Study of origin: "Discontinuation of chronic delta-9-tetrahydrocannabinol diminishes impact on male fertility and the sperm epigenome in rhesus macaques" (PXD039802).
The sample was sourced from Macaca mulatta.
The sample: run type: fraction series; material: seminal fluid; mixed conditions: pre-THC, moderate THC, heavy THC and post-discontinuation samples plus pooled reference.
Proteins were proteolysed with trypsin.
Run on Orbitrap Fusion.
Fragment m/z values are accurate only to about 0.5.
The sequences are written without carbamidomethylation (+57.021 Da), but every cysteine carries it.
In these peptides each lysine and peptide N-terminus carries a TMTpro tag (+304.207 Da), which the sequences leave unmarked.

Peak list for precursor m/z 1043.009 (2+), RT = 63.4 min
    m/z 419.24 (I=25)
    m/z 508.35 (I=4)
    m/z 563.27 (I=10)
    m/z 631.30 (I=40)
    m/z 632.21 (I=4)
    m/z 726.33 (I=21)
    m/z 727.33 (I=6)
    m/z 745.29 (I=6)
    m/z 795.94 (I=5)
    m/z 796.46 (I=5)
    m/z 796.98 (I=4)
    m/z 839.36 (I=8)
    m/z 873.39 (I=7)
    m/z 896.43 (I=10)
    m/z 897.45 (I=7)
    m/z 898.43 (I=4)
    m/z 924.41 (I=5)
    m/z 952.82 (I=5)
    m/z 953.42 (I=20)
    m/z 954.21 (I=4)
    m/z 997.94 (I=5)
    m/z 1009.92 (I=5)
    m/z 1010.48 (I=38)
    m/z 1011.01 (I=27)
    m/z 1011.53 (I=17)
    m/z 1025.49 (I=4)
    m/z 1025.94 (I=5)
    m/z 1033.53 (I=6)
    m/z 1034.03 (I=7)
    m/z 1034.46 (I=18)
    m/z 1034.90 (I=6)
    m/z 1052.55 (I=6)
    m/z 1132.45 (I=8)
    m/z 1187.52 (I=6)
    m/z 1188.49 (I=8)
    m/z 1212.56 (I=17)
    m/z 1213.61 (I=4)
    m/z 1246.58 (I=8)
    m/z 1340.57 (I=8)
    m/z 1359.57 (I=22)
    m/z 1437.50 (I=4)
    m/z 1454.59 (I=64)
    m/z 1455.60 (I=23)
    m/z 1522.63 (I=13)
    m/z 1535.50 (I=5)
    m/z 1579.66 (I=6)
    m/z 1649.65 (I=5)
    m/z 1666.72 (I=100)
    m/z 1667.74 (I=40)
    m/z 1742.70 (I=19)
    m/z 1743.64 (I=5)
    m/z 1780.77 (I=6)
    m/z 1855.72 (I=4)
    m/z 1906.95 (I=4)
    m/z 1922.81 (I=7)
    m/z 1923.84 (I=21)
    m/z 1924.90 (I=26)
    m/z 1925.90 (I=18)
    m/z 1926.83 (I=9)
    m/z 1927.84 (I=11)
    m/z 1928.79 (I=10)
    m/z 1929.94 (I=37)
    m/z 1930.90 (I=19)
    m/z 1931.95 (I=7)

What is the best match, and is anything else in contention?
  NPDNQCVNIYGYPAR (high, 99%)

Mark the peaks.
b1 at 419.24, y5 at 563.27, b3 at 631.30, b3 M+1 at 632.21, y6 at 726.33, b4 at 745.29, y7 at 839.36, b5 at 873.39, y8 at 953.42, b6 at 1033.53, prec-H2O++ at 1034.03, y9 at 1052.55, b7 at 1132.45, y10 at 1212.56, y10 M+1 at 1213.61, b8 at 1246.58, y11 at 1340.57, b9 at 1359.57, y12 at 1454.59, y12 M+1 at 1455.60, b10 at 1522.63, b11 at 1579.66, y14-NH3 at 1649.65, y14 at 1666.72, y14 M+1 at 1667.74, b12 at 1742.70, b12 M+1 at 1743.64